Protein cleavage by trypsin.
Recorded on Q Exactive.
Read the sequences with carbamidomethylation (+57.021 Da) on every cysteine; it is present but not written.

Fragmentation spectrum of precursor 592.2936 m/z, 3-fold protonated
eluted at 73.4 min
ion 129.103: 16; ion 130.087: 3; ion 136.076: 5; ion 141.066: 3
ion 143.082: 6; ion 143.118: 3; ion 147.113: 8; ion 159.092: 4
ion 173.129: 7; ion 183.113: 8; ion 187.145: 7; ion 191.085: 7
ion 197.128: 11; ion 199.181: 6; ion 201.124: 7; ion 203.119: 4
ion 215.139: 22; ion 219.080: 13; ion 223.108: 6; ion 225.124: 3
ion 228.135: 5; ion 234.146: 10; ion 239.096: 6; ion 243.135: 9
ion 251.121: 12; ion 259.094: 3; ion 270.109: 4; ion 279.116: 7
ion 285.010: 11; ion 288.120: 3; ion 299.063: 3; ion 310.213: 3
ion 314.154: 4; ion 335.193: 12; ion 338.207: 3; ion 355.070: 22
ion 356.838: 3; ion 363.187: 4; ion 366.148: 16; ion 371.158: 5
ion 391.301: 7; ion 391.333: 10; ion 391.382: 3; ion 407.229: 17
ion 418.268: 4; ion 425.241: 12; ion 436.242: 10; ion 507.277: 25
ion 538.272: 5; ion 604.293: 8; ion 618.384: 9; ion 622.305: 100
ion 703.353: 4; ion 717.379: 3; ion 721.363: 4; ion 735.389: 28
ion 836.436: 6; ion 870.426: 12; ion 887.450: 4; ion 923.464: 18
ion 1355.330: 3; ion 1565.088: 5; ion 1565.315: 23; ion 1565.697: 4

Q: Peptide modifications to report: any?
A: Yes, report deamidation on N11.

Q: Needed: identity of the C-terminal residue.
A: K, lysine.

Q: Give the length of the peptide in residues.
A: The peptide is 16 residues long.

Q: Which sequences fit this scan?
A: ELISMFMSTIN(deam)ATTSK
Conf.: 99%
Not ruled out: none in contention

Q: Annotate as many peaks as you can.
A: y1-H2O (129.103), y1-NH3 (130.087), y1 (147.113), internal IS-CO (173.129), internal IS-H2O (183.113), internal SM-CO (191.085), internal IS (201.124), a2 (215.139), internal SM (219.080), b2-H2O (225.124), y2 (234.146), b2 (243.135), internal MF-CO (251.121), internal N(deam)AT-H2O (270.109), internal MF (279.116), internal N(deam)AT (288.120), y3 (335.193), b3-H2O (338.207), internal SMF (366.148), b4-H2O (425.241), y4 (436.242), y5 (507.277), y6-H2O (604.293), y6 (622.305), b6-H2O (703.353), y7-H2O (717.379), b6 (721.363), y7 (735.389), y8 (836.436), y9 (923.464)